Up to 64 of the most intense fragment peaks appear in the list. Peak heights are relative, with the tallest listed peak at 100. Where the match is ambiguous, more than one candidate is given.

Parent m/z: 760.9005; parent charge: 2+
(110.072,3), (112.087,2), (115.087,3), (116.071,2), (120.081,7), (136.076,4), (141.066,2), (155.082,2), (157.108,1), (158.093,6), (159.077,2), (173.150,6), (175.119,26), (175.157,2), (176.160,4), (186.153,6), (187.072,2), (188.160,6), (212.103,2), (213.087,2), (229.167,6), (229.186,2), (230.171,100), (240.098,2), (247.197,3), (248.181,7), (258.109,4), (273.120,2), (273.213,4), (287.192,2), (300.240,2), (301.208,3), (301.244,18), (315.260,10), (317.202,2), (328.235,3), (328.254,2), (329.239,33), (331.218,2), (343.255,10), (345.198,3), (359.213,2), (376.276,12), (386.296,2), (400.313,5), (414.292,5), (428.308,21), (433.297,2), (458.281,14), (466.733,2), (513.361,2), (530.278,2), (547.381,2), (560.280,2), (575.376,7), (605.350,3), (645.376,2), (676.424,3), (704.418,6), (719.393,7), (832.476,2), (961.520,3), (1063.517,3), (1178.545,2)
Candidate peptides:
  (tmt)-IDFNIEQAADR (99%)
Molecular formula: C63[13C]4H106N17[15N]O22 | Precursor mass error: +2.0 ppm | Matched intensity: 49% | Bonds covered: 7 of 10 | Measured neutral mass: 1519.786 Da | Stretches of unproven order: Q7-D10
Assigned peaks:
(110.072,3) "none", (112.087,2) "R-17 immonium", (115.087,3) "none", (116.071,2) "none", (120.081,7) "F immonium", (136.076,4) "none", (141.066,2) "none", (155.082,2) "none", (157.108,1) "y1-18", (158.093,6) "y1-17", (159.077,2) "none", (173.150,6) "none", (175.119,26) "y1", (175.157,2) "none", (176.160,4) "none", (186.153,6) "none", (187.072,2) "none", (188.160,6) "none", (212.103,2) "none", (213.087,2) "none", (229.167,6) "none", (229.186,2) "none", (230.171,100) "whole tag", (240.098,2) "none", (247.197,3) "none", (248.181,7) "none", (258.109,4) "internal AAD", (273.120,2) "y2-17", (273.213,4) "none", (287.192,2) "none", (300.240,2) "none", (301.208,3) "none", (301.244,18) "none", (315.260,10) "a1", (317.202,2) "none", (328.235,3) "none", (328.254,2) "none", (329.239,33) "none", (331.218,2) "none", (343.255,10) "b1", (345.198,3) "none", (359.213,2) "none", (376.276,12) "none", (386.296,2) "none", (400.313,5) "none", (414.292,5) "none", (428.308,21) "none", (433.297,2) "none", (458.281,14) "b2", (466.733,2) "none", (513.361,2) "none", (530.278,2) "none", (547.381,2) "none", (560.280,2) "y5", (575.376,7) "none", (605.350,3) "b3", (645.376,2) "none", (676.424,3) "none", (704.418,6) "none", (719.393,7) "b4", (832.476,2) "b5", (961.520,3) "b6", (1063.517,3) "y9", (1178.545,2) "y10"

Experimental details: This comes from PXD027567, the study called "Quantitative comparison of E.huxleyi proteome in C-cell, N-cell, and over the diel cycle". The sample under study is from Emiliania huxleyi. Protein digestion was performed with trypsin. Instrument and fragmentation method: Q Exactive HF, HCD.